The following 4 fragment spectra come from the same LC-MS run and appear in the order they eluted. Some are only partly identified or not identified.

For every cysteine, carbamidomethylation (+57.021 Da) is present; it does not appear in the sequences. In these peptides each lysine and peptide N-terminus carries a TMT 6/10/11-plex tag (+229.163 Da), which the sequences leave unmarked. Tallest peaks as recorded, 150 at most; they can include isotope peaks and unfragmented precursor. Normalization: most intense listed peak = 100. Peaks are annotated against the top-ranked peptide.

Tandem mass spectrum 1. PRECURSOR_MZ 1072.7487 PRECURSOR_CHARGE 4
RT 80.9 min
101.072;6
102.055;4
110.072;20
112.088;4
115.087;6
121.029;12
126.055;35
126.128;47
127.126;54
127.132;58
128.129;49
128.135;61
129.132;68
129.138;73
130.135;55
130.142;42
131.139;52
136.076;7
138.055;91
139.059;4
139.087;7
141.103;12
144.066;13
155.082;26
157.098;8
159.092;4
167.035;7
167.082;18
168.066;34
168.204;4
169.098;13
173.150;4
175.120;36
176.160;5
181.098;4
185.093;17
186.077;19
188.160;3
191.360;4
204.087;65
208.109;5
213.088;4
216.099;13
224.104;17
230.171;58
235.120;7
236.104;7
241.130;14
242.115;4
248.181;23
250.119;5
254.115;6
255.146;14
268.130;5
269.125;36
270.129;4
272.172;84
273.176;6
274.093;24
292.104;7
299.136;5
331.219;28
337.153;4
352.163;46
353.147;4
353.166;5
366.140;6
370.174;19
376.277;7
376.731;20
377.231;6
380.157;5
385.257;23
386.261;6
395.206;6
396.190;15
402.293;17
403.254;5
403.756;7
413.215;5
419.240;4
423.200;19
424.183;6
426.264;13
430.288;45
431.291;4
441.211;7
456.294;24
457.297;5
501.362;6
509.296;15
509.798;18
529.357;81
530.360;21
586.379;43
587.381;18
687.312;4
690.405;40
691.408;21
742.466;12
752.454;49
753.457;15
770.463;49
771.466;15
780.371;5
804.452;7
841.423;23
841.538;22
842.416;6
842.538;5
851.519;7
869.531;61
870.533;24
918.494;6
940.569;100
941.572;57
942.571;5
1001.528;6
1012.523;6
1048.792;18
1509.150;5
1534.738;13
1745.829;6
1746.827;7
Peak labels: [(175.12, "y1"), (272.17, "y2"), (385.26, "y3"), (456.29, "y4"), (690.41, "y6"), (804.45, "y7"), (918.49, "y8"), (331.22, "b1"), (430.29, "b2"), (529.36, "b3"), (586.38, "b4"), (770.46, "b6"), (869.53, "b7"), (940.57, "b8"), (255.15, "y2-NH3"), (1001.53, "y9-CH4SO"), (1745.83, "y17-CH4SO"), (752.45, "b6-H2O"), (851.52, "b7-H2O"), (402.29, "a2"), (501.36, "a3"), (742.47, "a6"), (841.54, "a7"), (141.10, "AP-CO internal"), (155.08, "GP internal"), (157.10, "VG internal"), (167.08, "PS-H2O internal"), (169.10, "AP internal"), (185.09, "PS internal"), (213.09, "PD internal"), (216.10, "NT internal"), (224.10, "GPS-H2O internal"), (235.12, "PH internal"), (242.12, "GPS internal"), (269.13, "PGN internal"), (370.17, "PGNT internal"), (419.24, "PHAI internal"), (441.21, "PGNTA internal"), (102.06, "E immonium"), (110.07, "H immonium"), (112.09, "R-NH3 immonium"), (230.17, "intact tag"), (126.13, "tag reporter"), (127.13, "tag reporter"), (127.13, "tag reporter"), (128.13, "tag reporter"), (128.14, "tag reporter"), (129.13, "tag reporter"), (129.14, "tag reporter"), (130.14, "tag reporter"), (130.14, "tag reporter"), (131.14, "tag reporter"), (270.13, "PGN internal 13C"), (273.18, "y2 13C"), (386.26, "y3 13C"), (431.29, "b2 13C"), (457.30, "y4 13C"), (530.36, "b3 13C"), (587.38, "b4 13C"), (691.41, "y6 13C"), (753.46, "b6-H2O 13C"), (771.47, "b6 13C"), (842.54, "a7 13C"), (870.53, "b7 13C"), (941.57, "b8 13C"), (942.57, "b8 13C2"), (1746.83, "y17-CH4SO 13C")]
Suggested sequence: TVVGPSVAPGNTAPS(ph)PSS(ph)PTSPTPDGTASSEM(ox)NNPHAIPR (prob. 10%); alternatively TVVGPSVAPGNTAPS(ph)PSSPTS(ph)PTPDGTASSEM(ox)NNPHAIPR (prob. 10%); alternatively TVVGPSVAPGNTAPSPSS(ph)PTS(ph)PTPDGTASSEM(ox)NNPHAIPR (prob. 5%); alternatively TVVGPSVAPGNT(ph)APS(ph)PSSPTSPTPDGTASSEM(ox)NNPHAIPR (prob. 5%)
These differ only in where the modification sits.
Neutral mass: 4286.966 Da

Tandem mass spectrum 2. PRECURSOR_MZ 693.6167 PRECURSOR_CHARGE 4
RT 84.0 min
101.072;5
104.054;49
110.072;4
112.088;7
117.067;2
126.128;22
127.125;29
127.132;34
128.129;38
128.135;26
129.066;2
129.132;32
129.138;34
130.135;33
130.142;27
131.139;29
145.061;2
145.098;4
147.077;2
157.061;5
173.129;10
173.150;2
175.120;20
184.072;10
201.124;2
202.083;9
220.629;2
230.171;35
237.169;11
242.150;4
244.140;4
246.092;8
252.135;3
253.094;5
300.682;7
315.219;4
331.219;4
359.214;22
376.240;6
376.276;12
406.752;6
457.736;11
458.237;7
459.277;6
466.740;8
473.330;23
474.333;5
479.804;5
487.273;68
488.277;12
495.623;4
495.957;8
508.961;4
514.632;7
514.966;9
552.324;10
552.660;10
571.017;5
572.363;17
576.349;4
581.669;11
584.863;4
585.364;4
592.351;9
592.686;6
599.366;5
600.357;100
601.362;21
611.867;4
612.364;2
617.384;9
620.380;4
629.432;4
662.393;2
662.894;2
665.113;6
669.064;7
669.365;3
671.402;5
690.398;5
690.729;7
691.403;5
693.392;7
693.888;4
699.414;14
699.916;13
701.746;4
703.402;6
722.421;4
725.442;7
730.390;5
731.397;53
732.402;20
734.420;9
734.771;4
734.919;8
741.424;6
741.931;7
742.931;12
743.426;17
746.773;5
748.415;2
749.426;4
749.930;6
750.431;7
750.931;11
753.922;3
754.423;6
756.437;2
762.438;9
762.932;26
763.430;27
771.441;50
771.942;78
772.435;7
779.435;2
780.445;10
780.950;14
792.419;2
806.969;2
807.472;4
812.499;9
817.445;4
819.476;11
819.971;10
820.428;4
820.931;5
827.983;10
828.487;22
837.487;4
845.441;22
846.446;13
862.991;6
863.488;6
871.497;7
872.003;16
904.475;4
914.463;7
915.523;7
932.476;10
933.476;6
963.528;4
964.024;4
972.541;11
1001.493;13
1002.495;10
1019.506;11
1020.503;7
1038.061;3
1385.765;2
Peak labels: [(175.12, "y1"), (629.43, "y3"), (315.22, "y3 2+"), (669.37, "y9 2+"), (820.43, "y13 2+"), (359.21, "b1"), (487.27, "b2"), (600.36, "b3"), (731.40, "b4"), (845.44, "b5"), (932.48, "b6"), (1019.51, "b7"), (812.50, "y5-H3PO4"), (406.75, "y5-H3PO4 2+"), (584.86, "y8-H3PO4 2+"), (620.38, "y9-H3PO4 2+"), (699.41, "y11-H3PO4 2+"), (742.93, "y12-H3PO4 2+"), (771.44, "y13-H3PO4 2+"), (827.98, "y14-H3PO4 2+"), (871.50, "y15-H3PO4 2+"), (914.46, "b6-H2O"), (1001.49, "b7-H2O"), (331.22, "a1"), (459.28, "a2"), (572.36, "a3"), (703.40, "a4"), (817.45, "a5"), (904.48, "a6"), (117.07, "GS-CO internal"), (145.06, "GS internal"), (173.13, "SL-CO internal"), (184.07, "NS-H2O internal"), (201.12, "SL internal"), (202.08, "NS internal"), (242.15, "QL internal"), (246.09, "MN internal"), (101.07, "Q immonium"), (104.05, "M immonium"), (112.09, "R-NH3 immonium"), (230.17, "intact tag"), (126.13, "tag reporter"), (127.13, "tag reporter"), (127.13, "tag reporter"), (128.13, "tag reporter"), (128.14, "tag reporter"), (129.13, "tag reporter"), (129.14, "tag reporter"), (130.14, "tag reporter"), (130.14, "tag reporter"), (131.14, "tag reporter"), (488.28, "b2 13C"), (585.36, "y8-H3PO4 2+ 13C"), (601.36, "b3 13C"), (699.92, "y11-H3PO4 2+ 13C"), (732.40, "b4 13C"), (743.43, "y12-H3PO4 2+ 13C"), (771.94, "y13-H3PO4 2+ 13C"), (820.93, "y13 2+ 13C"), (846.45, "b5 13C"), (933.48, "b6 13C"), (1002.50, "b7-H2O 13C"), (1020.50, "b7 13C")]
Suggested sequence: EQLMNSSLGSGTASLRS(ph)NPKR (prob. 90%); alternatively EQLMNSSLGSGTAS(ph)LRSNPKR (prob. 10%)
These differ only in where the modification sits.
Bond coverage: 11 of 20
Taxon: Mus musculus
Neutral mass: 2770.438 Da

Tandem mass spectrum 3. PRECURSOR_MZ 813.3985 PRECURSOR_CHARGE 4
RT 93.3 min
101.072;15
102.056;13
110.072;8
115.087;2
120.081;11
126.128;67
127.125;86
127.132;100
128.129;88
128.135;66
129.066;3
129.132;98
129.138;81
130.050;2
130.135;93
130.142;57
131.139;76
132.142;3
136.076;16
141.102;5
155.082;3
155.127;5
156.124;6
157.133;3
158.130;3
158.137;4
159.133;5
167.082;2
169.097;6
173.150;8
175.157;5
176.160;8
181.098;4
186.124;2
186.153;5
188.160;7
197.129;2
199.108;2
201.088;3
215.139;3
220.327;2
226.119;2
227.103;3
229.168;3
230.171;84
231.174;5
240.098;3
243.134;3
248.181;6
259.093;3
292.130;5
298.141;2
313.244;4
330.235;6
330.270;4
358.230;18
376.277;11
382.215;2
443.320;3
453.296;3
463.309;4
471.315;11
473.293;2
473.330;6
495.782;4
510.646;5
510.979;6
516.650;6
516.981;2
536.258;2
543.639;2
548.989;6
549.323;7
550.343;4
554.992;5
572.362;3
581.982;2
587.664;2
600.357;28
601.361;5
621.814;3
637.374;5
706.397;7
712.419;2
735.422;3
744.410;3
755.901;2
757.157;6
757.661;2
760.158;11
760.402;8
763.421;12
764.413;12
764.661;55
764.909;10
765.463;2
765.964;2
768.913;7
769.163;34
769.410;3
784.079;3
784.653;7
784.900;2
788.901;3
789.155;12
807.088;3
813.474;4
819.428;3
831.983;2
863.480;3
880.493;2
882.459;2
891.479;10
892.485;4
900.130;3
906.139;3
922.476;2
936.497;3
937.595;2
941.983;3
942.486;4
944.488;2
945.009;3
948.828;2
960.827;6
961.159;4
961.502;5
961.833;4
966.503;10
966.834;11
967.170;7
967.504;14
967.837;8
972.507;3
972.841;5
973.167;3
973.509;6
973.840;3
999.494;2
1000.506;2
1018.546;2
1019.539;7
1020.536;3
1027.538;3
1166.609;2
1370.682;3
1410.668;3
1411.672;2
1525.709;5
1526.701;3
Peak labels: [(376.28, "y1"), (463.31, "y2"), (550.34, "y3"), (637.37, "y4"), (358.23, "b1"), (471.32, "b2"), (600.36, "b3"), (763.42, "b4"), (891.48, "b5"), (1019.54, "b6"), (1166.61, "b7"), (1410.67, "b9"), (1525.71, "b10"), (941.98, "b11 2+"), (706.40, "y5-H3PO4"), (495.78, "y7-H3PO4 2+"), (536.26, "y7-NH3 2+"), (330.24, "a1"), (443.32, "a2"), (572.36, "a3"), (735.42, "a4"), (863.48, "a5"), (788.90, "p-H3PO4 4+"), (101.07, "Q immonium"), (102.06, "E immonium"), (120.08, "F immonium"), (136.08, "Y immonium"), (230.17, "intact tag"), (126.13, "tag reporter"), (127.13, "tag reporter"), (127.13, "tag reporter"), (128.13, "tag reporter"), (128.14, "tag reporter"), (129.13, "tag reporter"), (129.14, "tag reporter"), (130.14, "tag reporter"), (130.14, "tag reporter"), (131.14, "tag reporter"), (132.14, "tag reporter 13C"), (231.17, "intact tag 13C"), (601.36, "b3 13C"), (892.49, "b5 13C"), (942.49, "b11 2+ 13C"), (1020.54, "b6 13C"), (1411.67, "b9 13C"), (1526.70, "b10 13C")]
Suggested sequence: QLEYQQFEDDKLS(ph)QRS(ph)SSSK (prob. 90%); alternatively QLEYQQFEDDKLS(ph)QRSS(ph)SSK (prob. 10%)
These differ only in where the modification sits.
Bond coverage: 14 of 19
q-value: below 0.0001
Neutral mass: 3249.565 Da

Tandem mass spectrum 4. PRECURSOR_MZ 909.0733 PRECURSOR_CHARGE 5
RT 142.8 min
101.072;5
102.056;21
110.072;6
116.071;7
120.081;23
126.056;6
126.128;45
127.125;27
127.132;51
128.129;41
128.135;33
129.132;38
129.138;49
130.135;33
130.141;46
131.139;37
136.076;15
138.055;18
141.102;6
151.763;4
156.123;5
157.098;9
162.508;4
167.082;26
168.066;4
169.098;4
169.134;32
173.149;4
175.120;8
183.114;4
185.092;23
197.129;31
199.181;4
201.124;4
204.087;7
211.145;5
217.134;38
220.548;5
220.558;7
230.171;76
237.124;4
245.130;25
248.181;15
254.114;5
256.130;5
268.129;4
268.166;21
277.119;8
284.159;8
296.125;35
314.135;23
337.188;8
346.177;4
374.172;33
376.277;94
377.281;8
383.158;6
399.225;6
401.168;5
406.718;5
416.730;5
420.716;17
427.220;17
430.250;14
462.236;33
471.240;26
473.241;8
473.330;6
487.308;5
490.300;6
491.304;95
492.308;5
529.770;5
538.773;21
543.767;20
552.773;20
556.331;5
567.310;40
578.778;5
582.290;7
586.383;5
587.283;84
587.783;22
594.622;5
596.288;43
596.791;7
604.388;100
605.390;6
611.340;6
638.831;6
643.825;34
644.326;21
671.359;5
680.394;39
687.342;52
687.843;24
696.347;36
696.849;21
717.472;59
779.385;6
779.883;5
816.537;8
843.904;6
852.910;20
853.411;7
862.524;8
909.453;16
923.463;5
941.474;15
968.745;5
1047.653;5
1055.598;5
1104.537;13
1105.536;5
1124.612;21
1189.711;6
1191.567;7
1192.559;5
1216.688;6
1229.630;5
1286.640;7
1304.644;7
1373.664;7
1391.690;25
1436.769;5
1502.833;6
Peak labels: [(376.28, "y1"), (491.30, "y2"), (604.39, "y3"), (717.47, "y4"), (816.54, "y5"), (1189.71, "y8"), (1502.83, "y11"), (430.25, "b2"), (567.31, "b3"), (284.16, "b3 2+"), (680.39, "b4"), (420.72, "b5 2+"), (941.47, "b6"), (471.24, "b6 2+"), (1104.54, "b7"), (552.77, "b7 2+"), (1191.57, "b8"), (596.29, "b8 2+"), (1304.64, "b9"), (1391.69, "b10"), (696.35, "b10 2+"), (852.91, "b13 2+"), (586.38, "y3-H2O"), (923.46, "b6-H2O"), (462.24, "b6-H2O 2+"), (543.77, "b7-H2O 2+"), (587.28, "b8-H2O 2+"), (1286.64, "b9-H2O"), (643.83, "b9-H2O 2+"), (1373.66, "b10-H2O"), (687.34, "b10-H2O 2+"), (779.39, "b12-H2O 2+"), (843.90, "b13-H2O 2+"), (157.10, "SP-CO internal"), (167.08, "SP-H2O internal"), (169.13, "PV-CO internal"), (183.11, "SL-H2O internal"), (185.09, "SP internal"), (197.13, "PV internal"), (201.12, "SL internal"), (211.15, "LP internal"), (217.13, "PF-CO internal"), (245.13, "PF internal"), (268.17, "PVA internal"), (277.12, "FE internal"), (296.13, "PSE-H2O internal"), (314.14, "PSE internal"), (374.17, "PFE internal"), (401.17, "SPSE internal"), (427.22, "PSEL internal"), (473.24, "PFEV internal"), (487.31, "EK internal"), (102.06, "E immonium"), (110.07, "H immonium"), (120.08, "F immonium"), (136.08, "Y immonium"), (230.17, "intact tag"), (126.13, "tag reporter"), (127.13, "tag reporter"), (127.13, "tag reporter"), (128.13, "tag reporter"), (128.14, "tag reporter"), (129.13, "tag reporter"), (129.14, "tag reporter"), (130.14, "tag reporter"), (130.14, "tag reporter"), (131.14, "tag reporter"), (377.28, "y1 13C"), (492.31, "y2 13C"), (587.78, "b8-H2O 2+ 13C"), (596.79, "b8 2+ 13C"), (605.39, "y3 13C"), (644.33, "b9-H2O 2+ 13C"), (687.84, "b10-H2O 2+ 13C"), (696.85, "b10 2+ 13C"), (779.88, "b12-H2O 2+ 13C"), (853.41, "b13 2+ 13C"), (1105.54, "b7 13C")]
Suggested sequence: AEHICTYSLSPSELPVASVEKDS(ph)PESPFEVIIDK (prob. 40%); alternatively AEHICTYSLSPS(ph)ELPVASVEKDSPESPFEVIIDK (prob. 35%); alternatively AEHICTYSLSPSELPVAS(ph)VEKDSPESPFEVIIDK (prob. 10%); alternatively AEHICTYSLSPSELPVASVEKDSPES(ph)PFEVIIDK (prob. 5%)
These differ only in where the modification sits.
Taxon: Mus musculus
Neutral mass: 4540.330 Da

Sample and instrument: Sample origin: Mus musculus. Experimental condition: method: TMT labelled, phosphopeptide enrichment, LC-MS/MS. The digestion used trypsin. Acquired with HCD fragmentation.